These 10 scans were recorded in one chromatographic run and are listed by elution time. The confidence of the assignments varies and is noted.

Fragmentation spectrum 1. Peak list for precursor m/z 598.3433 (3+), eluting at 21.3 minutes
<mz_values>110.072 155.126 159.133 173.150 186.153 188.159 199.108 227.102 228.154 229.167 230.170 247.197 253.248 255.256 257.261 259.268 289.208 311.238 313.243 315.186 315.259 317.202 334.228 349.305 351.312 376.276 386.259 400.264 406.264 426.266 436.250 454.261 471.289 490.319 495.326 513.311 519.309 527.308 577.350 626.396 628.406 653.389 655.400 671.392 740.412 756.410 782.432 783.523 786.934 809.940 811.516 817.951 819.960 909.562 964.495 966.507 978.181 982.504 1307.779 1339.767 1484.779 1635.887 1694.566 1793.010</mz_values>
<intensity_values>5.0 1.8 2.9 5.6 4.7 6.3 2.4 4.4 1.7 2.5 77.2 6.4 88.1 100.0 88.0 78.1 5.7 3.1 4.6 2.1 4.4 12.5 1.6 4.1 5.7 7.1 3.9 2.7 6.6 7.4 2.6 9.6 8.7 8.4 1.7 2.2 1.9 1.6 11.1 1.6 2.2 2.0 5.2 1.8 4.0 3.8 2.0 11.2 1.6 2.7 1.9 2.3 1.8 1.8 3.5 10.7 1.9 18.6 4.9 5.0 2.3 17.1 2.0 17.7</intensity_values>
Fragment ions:
110.072: Imm-H
230.170: intact tag
289.208: a1
317.202: b1
376.276: y1
406.264: b3²⁺
426.266: a2
436.250: b2-H2O
454.261: b2
490.319: y2
527.308: b5²⁺
577.350: y3
740.412: y4
783.523: a3
811.516: b3
964.495: y6-H2O
982.504: y6
1339.767: y7
1793.010: prec
Suggested sequence: (+229.16)-SHK(+229.16)P(+15.99)EYSNK(+229.16) [70%]

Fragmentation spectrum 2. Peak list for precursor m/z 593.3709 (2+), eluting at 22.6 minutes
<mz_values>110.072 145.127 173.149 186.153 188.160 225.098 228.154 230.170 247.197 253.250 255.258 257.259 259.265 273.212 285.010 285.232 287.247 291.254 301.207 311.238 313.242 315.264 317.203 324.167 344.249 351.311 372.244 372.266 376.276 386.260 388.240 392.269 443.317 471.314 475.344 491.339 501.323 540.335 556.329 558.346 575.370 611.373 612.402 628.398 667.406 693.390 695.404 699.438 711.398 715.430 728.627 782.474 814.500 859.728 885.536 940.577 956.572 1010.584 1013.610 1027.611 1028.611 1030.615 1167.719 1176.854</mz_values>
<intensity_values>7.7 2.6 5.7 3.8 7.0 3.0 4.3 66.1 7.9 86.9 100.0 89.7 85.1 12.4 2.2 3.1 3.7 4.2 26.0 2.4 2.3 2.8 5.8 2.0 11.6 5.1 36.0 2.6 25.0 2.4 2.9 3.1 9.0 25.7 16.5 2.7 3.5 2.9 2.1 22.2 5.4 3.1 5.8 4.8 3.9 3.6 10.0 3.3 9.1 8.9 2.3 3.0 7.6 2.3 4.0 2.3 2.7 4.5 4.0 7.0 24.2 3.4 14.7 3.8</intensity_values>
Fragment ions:
110.072: Imm-H
230.170: intact tag
273.212: a1
301.207: b1
344.249: a2
372.244: b2
376.276: y1
443.317: a3
471.314: b3
475.344: y2
540.335: b4-H2O
558.346: b4
611.373: y3-NH3
628.398: y3
693.390: b5-H2O
711.398: b5
715.430: y4
814.500: y5
885.536: y6
Suggested sequence: (+229.16)-AAVSH(+15.99)VK(+229.16) [75%]

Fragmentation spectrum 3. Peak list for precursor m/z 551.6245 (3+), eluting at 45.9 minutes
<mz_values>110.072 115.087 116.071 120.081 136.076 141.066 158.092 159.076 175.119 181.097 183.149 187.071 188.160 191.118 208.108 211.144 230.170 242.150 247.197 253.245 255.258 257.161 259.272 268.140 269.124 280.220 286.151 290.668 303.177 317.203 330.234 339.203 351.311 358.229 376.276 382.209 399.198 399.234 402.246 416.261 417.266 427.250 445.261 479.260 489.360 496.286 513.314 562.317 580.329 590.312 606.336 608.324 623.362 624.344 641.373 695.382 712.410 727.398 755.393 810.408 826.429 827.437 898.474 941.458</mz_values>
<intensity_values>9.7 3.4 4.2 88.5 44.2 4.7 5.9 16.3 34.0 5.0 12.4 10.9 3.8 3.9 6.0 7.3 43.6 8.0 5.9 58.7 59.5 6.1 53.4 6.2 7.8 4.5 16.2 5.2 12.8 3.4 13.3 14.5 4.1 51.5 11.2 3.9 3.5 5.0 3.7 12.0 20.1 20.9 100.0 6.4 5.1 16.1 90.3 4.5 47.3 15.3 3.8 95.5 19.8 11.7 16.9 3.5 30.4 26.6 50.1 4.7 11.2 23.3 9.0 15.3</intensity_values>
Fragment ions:
120.081: Imm-F
136.076: Imm-Y
158.092: y1-NH3
159.076: internal AN(+0.98)-CO
175.119: y1
183.149: internal PL-CO
187.071: internal AN(+0.98)
211.144: internal PL
230.170: intact tag
242.150: internal LQ
257.161: y4²⁺
286.151: y2-NH3
303.177: y2
330.234: a1
339.203: internal QPL
358.229: b1
399.234: y3-NH3
416.261: y3
417.266: a2
427.250: b2-H2O
445.261: b2
496.286: y4-NH3
513.314: y4
580.329: a3
590.312: b3-H2O
608.324: b3
624.344: y5-NH3
641.373: y5
695.382: y6-NH3
712.410: y6
727.398: a4
755.393: b4
810.408: y7-NH3
826.429: b5
827.437: y7
898.474: y8
941.458: b6
Suggested sequence: (+229.16)-QSYFAN(+0.98)AQPLQR [99%]
Theoretical neutral mass: 1651.8521 Da
Matched intensity: 76%
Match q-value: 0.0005

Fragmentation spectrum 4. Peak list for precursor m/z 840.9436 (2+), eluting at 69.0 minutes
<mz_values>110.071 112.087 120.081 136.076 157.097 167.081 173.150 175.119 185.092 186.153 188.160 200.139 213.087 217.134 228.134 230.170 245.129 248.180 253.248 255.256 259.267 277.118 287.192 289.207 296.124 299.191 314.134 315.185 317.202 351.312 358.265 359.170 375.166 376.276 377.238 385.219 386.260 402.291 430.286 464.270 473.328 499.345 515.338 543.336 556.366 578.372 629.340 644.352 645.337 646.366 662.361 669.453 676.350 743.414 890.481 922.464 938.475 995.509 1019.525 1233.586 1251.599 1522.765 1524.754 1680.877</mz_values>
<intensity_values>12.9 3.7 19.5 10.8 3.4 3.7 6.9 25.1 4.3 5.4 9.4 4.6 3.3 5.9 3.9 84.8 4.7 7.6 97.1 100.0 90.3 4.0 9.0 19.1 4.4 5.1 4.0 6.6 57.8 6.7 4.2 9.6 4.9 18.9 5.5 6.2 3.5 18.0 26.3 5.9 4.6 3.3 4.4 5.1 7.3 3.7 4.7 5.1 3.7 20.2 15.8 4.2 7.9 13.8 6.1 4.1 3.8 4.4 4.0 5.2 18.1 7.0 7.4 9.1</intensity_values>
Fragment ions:
112.087: Imm-R-NH3
120.081: Imm-F
175.119: y1
230.170: intact tag
289.207: a1
296.124: internal PSE-H2O
314.134: internal PSE
317.202: b1
375.166: internal P(+15.99)FN
385.219: y3-NH3
402.291: a2
430.286: b2
499.345: a3
645.337: y5-NH3
662.361: y5
743.414: b5
890.481: b6
938.475: y7
1019.525: b7
1233.586: y10-H2O
1251.599: y10
1680.877: prec
Suggested sequence: (+229.16)-SLPSEFEP(+15.99)FNLR [75%]

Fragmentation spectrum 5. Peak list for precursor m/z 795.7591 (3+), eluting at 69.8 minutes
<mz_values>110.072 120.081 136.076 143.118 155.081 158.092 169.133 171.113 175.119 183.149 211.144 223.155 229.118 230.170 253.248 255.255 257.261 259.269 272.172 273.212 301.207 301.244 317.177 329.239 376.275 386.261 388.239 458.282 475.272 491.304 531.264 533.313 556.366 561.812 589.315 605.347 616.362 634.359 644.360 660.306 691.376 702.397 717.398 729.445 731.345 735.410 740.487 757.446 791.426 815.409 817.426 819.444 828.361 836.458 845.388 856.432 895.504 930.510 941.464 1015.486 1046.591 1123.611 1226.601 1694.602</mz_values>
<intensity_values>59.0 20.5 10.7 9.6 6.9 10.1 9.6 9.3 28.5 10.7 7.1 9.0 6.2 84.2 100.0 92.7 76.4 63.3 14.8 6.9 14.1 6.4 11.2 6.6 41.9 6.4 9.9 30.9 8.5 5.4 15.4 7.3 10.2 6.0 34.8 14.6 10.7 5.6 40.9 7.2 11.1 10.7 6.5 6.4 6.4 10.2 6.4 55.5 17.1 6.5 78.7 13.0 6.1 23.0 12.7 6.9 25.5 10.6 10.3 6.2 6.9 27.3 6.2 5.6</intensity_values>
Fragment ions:
110.072: Imm-H
230.170: intact tag
301.244: a1
329.239: b1
376.275: y1
458.282: b2
491.304: y2
561.812: b7²⁺
605.347: y3
616.362: a3
644.360: b3
757.446: b4
791.426: y4
Suggested sequence: (+229.16)-VEWLHIDM(+15.99)AGPVWNDK(+229.16) via the M+1 peak [85%] or (+229.16)-VEWLHIDMAGP(+15.99)VWNDK(+229.16) via the M+1 peak [10%]
Theoretical neutral mass: 2383.2400 Da
Matched intensity: 29%
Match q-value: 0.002
Taxon: Pisum sativum

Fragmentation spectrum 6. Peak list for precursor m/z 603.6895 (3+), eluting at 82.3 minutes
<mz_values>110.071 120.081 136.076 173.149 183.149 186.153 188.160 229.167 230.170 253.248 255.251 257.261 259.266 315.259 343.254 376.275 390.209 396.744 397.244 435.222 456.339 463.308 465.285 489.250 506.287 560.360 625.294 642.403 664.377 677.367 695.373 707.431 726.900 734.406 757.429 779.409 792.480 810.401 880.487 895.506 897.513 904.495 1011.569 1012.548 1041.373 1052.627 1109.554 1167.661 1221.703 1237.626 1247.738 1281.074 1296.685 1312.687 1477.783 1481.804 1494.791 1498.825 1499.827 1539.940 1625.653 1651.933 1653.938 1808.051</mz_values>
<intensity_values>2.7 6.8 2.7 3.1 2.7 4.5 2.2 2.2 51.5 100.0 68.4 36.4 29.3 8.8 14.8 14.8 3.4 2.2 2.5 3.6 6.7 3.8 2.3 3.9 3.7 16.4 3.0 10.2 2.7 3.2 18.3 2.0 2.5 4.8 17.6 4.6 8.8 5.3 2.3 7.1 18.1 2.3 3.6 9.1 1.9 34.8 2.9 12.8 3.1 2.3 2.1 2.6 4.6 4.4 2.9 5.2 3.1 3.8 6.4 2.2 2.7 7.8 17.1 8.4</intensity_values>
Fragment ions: no assignments
Suggested sequence: unknown

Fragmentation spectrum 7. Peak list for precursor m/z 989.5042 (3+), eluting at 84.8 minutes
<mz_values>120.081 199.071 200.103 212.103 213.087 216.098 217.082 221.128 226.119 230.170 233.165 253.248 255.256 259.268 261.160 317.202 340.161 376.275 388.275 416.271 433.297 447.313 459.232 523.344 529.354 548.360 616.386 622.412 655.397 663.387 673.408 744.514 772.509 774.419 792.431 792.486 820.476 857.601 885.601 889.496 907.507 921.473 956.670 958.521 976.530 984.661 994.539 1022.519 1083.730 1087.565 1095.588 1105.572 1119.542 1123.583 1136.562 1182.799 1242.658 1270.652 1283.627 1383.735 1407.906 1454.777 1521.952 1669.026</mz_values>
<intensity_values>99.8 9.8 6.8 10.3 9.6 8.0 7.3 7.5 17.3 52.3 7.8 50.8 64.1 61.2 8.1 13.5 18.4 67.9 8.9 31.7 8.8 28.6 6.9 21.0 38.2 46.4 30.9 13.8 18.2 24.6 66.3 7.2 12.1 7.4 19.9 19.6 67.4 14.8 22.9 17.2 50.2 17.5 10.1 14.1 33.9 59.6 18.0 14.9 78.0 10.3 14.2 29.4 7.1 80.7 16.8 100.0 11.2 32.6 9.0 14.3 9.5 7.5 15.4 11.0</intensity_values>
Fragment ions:
120.081: Imm-F
199.071: internal SE-H2O
200.103: internal AQ
216.098: internal NT
217.082: internal SE
230.170: intact tag
233.165: internal FL-CO
261.160: internal FL
317.202: b1
376.275: y1
388.275: a2
416.271: b2
447.313: y2
529.354: b3
548.360: y3
616.386: b4
655.397: b5-H2O
663.387: y4
673.408: b5
774.419: y5-H2O
792.431: y5
792.486: a6
820.476: b6
889.496: b7-H2O
907.507: b7
921.473: y6
976.530: b8-H2O
994.539: b8
1022.519: y7
1095.588: a9
1105.572: b9-H2O
1119.542: y8-NH3
1123.583: b9
1136.562: y8
1242.658: a10
1270.652: b10
1283.627: y9
1383.735: b11
1454.777: b12
Suggested sequence: (+229.16)-SVLSGFSSEFLAQTFNTEEDTAK(+229.16) [99%]
Theoretical neutral mass: 2965.4962 Da
Matched intensity: 62%
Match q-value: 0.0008

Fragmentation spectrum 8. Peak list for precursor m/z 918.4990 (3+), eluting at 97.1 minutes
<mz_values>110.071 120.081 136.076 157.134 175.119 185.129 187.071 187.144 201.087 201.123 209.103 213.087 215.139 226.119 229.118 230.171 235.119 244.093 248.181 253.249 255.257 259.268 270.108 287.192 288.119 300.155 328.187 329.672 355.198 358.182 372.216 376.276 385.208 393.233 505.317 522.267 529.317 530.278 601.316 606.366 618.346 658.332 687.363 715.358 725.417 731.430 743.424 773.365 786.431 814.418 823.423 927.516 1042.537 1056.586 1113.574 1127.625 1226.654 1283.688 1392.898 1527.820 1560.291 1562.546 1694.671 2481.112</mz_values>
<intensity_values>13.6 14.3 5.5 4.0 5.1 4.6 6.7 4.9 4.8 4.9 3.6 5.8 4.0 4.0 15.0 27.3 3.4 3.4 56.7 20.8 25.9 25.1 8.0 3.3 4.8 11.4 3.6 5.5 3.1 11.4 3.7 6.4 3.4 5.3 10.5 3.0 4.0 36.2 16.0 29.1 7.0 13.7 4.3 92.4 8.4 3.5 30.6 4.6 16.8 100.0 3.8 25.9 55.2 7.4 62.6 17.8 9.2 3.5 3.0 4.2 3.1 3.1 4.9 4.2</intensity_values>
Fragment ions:
110.071: Imm-H
157.134: internal AI-CO
185.129: internal AI
187.071: internal DA
187.144: internal TI-CO
201.087: internal AE
201.123: internal LD-CO
209.103: internal AH
215.139: internal TI
229.118: internal LD
230.171: intact tag
244.093: internal QD
270.108: internal GET-H2O
287.192: b1
288.119: internal GET
300.155: internal LDA
328.187: internal VLD
372.216: y4²⁺
376.276: y1
385.208: internal GVLD
505.317: y2
530.278: b3
601.316: b4
606.366: y3
658.332: b5
687.363: a6
715.358: b6
725.417: y4-H2O
743.424: y4
786.431: a7
814.418: b7
927.516: b8
1042.537: b9
1056.586: y7
1113.574: b10
1127.625: y8
1226.654: b11
1283.688: b12
1527.820: y12
Suggested sequence: (+229.16)-GQDAGGVLDAIGETIAEIAHTT(+27.99)K(+229.16) [90%]
Theoretical neutral mass: 2752.4649 Da
Matched intensity: 74%
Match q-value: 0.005

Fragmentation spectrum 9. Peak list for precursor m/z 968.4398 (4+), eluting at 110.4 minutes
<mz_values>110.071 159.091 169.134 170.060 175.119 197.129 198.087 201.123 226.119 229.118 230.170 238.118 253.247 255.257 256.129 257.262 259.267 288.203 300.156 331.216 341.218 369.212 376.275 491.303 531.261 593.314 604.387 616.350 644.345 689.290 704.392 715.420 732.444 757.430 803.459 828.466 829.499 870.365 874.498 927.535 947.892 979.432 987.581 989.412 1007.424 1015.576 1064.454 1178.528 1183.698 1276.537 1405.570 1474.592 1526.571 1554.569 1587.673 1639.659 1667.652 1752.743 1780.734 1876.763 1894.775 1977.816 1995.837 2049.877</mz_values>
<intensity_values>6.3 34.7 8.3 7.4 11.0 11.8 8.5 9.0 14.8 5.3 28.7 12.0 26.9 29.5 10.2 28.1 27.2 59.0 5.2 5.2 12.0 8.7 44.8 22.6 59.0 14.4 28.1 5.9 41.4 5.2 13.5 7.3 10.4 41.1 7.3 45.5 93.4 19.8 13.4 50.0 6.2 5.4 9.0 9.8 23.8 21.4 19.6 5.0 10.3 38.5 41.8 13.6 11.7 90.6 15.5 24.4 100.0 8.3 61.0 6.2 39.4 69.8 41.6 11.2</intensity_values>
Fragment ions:
110.071: Imm-H
159.091: Imm-W
201.123: internal TV
226.119: internal PQ
229.118: internal VE
230.170: intact tag
300.156: internal VEA
331.216: b1
341.218: internal LLN
376.275: y1
491.303: y2
593.314: b3
604.387: y3
715.420: y4-NH3
732.444: y4
829.499: y5
870.365: b5
947.892: b14²⁺
979.432: a6
989.412: b6-H2O
1007.424: b6
1015.576: y6
1064.454: b7
1276.537: b9
1405.570: b10
1526.571: a11
1554.569: b11
1639.659: a12
1667.652: b12
1752.743: a13
1780.734: b13
1876.763: b14-H2O
1894.775: b14
1977.816: b15-H2O
1995.837: b15
Suggested sequence: [+229.1629]-TFDC[+45.9877]QHGPDEC[+45.9877]LLNTVEAC[+45.9877]AIDIWPQLDK[+229.1629] [90%]
Taxon: Pisum sativum

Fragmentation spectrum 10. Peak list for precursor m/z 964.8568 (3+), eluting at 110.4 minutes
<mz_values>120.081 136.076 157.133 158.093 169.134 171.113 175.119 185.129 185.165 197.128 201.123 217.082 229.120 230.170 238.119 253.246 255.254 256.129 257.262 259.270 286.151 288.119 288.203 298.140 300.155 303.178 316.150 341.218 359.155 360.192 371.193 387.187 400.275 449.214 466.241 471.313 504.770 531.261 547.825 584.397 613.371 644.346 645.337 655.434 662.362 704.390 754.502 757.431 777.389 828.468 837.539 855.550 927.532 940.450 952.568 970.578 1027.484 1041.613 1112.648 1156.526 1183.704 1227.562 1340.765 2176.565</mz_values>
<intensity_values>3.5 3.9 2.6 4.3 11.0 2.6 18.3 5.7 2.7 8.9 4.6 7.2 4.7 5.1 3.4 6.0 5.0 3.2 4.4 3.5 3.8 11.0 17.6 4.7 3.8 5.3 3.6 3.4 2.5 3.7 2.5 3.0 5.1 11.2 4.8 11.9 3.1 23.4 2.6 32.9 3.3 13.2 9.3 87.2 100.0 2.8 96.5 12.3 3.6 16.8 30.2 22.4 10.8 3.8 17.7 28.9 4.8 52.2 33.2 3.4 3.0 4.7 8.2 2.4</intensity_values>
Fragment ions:
136.076: Imm-Y
157.133: internal IA-CO
158.093: y1-NH3
169.134: internal PV-CO
171.113: internal AV
175.119: y1
185.129: internal IA
197.128: internal PV
201.123: internal VT
217.082: internal TD
229.120: internal LD
230.170: intact tag
286.151: y3-NH3
288.119: internal TDA
298.140: internal VTD-H2O
300.155: internal ALD
303.178: y3
316.150: internal VTD
359.155: internal TDAA
360.192: internal PVY
371.193: internal DAAL
387.187: internal AVTD
400.275: b2
449.214: y4-NH3
466.241: y4
471.313: b3
584.397: b4
645.337: y6-NH3
655.434: b5
662.362: y6
754.502: b6
777.389: y7
837.539: b7-H2O
855.550: b7
940.450: y8
952.568: b8-H2O
970.578: b8
1027.484: y9
1041.613: b9
1112.648: b10
1156.526: y10
1227.562: y11
1340.765: b12
Suggested sequence: (+229.16)-GIALAVTDAALDLVLAESYDPVYGAR [99%]
Theoretical neutral mass: 2891.5483 Da
Matched intensity: 83%
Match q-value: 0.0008
Taxon: Pisum sativum

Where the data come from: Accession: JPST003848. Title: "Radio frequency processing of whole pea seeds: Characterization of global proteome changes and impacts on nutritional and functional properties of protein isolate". The specimen is from Lathyrus oleraceus subsp. oleraceus. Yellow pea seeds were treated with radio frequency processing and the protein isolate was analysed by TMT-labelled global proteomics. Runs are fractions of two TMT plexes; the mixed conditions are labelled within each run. Sample conditions: material: seed protein isolate. Enzyme used for proteolysis: trypsin. The measurements were made on Q Exactive.